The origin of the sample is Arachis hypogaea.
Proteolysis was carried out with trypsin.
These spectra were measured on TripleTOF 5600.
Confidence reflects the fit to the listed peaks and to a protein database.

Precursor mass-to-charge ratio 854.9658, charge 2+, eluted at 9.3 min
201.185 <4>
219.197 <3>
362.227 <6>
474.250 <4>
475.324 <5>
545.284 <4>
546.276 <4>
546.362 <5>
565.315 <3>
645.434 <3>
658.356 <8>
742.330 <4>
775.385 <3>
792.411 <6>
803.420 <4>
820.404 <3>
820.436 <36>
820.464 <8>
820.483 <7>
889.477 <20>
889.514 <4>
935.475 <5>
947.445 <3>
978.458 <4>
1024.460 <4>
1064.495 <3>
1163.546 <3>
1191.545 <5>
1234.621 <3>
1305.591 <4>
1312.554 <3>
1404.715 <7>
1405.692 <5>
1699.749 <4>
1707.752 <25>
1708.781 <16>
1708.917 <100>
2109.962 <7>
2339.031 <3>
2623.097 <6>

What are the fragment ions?
1708.917: prec, 820.436: y8, 889.477: b6, 362.227: b1, 475.324: b2, 546.362: b3, 935.475: y9, 803.420: y8-NH3, 1064.495: y10, 565.315: y5, 1234.621: y12, 645.434: b4

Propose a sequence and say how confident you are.
[iTRAQ8plex]-GLAVEDPSAPHGVR
Match probability: 0.99

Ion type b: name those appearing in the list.
b1, b2, b3, b4 and b6.

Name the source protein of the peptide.
Lipoxygenase (Ahy_A09g045487, A0A445BMH5), residues 618 to 631; the same sequence is also encoded elsewhere (other genes: 3).

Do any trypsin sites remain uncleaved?
Count: 0.

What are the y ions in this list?
y5, y8, y9, y10 and y12.